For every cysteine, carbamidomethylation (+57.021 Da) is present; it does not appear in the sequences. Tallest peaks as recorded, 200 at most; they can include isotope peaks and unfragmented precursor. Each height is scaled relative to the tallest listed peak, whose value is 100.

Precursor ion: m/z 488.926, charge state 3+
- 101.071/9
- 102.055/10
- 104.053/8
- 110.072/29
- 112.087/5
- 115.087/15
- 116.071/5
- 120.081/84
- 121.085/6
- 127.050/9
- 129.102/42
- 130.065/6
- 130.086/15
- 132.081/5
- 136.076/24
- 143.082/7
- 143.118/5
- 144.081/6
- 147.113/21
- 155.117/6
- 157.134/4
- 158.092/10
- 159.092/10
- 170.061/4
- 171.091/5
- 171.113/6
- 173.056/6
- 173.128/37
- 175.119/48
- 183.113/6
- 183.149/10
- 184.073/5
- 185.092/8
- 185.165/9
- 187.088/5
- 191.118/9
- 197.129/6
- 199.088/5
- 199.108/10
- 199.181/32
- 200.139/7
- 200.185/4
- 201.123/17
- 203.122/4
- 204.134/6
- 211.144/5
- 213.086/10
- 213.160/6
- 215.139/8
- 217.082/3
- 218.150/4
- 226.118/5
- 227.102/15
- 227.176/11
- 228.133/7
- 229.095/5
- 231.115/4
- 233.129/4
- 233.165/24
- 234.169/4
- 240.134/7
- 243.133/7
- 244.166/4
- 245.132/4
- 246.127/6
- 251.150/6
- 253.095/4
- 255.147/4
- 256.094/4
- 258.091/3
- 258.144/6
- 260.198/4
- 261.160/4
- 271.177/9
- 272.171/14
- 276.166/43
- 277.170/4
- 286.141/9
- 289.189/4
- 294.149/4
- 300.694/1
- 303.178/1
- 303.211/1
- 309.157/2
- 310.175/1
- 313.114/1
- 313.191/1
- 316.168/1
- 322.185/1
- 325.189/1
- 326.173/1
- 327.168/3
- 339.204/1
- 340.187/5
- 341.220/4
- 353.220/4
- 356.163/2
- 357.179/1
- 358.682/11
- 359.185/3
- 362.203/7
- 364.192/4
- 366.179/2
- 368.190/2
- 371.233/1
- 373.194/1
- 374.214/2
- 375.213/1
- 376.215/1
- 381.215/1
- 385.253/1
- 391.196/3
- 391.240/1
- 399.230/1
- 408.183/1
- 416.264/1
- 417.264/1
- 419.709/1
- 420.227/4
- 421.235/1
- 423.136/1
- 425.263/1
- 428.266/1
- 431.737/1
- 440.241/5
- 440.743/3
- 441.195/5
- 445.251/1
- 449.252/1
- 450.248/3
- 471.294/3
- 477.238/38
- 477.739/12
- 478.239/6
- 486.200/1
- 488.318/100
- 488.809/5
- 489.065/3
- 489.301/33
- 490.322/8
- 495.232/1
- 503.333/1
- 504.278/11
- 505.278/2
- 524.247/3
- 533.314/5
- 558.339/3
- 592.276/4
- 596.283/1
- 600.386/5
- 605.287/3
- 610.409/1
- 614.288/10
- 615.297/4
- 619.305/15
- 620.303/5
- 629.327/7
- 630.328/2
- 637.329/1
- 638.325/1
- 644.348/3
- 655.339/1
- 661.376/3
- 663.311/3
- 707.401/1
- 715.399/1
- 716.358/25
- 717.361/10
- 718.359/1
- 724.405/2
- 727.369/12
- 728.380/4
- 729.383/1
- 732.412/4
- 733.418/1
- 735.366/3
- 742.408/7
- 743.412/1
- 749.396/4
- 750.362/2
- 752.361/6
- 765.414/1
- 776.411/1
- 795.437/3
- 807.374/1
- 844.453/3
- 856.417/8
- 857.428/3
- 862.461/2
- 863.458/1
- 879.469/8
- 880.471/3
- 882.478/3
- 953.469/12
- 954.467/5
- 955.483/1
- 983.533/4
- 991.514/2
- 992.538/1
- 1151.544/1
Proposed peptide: GDIIIPELHDASGK (99%)
Modifications: none
Elemental formula: C64H105N17O22
Calculated monoisotopic mass: 1463.7620 Da
Matched intensity: 18%
Bonds covered: 11 of 13
Taxon: Neurospora crassa
Precursor neutral mass: 1463.756 Da
Peak assignments:
immonium E 102.06
immonium H 110.07
y(1)-H2O 129.10
y(1)-NH3 130.09
y(1) 147.11
b(2) 173.06
y(2) 204.13
a(3) 258.14
b(3) 286.14
y(4) 362.20
y(7)++ 364.19
b(4)-H2O 381.22
b(4) 399.23
y(8)-H2O++ 419.71
y(5) 477.24
y(5) 13C 478.24
y(6)-H2O 596.28
y(6) 614.29
y(6) 13C 615.30
y(7) 727.37
y(8) 856.42
y(8) 13C 857.43
y(9) 953.47
y(9) 13C 954.47

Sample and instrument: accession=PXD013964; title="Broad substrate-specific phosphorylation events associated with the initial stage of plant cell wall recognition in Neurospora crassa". Sampled organism(s): Neurospora crassa. Sample conditions: strain: FGSC 2489; genotype: wild type; medium: Vogel's salts, pre-grown on 2% sucrose; treatment: glucomannodextrins; dose: 2 mM; time: 2 minute. The peptides result from digestion with trypsin. The instrument in this experiment was Q Exactive.